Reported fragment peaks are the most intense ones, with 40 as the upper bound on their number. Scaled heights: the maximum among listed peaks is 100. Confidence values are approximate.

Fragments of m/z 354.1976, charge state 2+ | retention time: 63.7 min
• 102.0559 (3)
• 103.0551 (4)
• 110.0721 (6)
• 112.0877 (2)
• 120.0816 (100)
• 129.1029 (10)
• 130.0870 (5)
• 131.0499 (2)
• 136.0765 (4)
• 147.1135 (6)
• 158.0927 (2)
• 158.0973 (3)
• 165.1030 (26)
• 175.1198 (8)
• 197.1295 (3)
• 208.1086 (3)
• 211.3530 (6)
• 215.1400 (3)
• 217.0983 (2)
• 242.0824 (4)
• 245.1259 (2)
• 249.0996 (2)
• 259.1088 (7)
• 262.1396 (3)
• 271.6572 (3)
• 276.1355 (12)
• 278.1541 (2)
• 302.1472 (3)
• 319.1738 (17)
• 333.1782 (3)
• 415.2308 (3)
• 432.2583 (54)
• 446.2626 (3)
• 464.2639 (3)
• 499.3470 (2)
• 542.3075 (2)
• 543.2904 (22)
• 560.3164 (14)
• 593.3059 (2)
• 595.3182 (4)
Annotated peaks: 175.1198 [y1 +R] | 432.2583 [y4 +GLS] | 560.3164 [y6 +GA] | 276.1355 [b3 +FGA] | 158.0927 [y1-17] | 245.1259 [y2-17] | 415.2308 [y4-17] | 542.3075 [y6-18] | 543.2904 [y6-17] | 271.6572 [y6-18^2+] | 112.0877 [immonium R-17] | 120.0816 [immonium F]
Leading candidate: FGAGLSR, leaning, 65%
Precursor neutral mass: 706.381 Da

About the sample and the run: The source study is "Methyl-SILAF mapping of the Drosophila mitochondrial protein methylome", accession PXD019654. Taxon: Drosophila melanogaster. The peptides come from proteins digested with trypsin. Fragment ions were generated by HCD.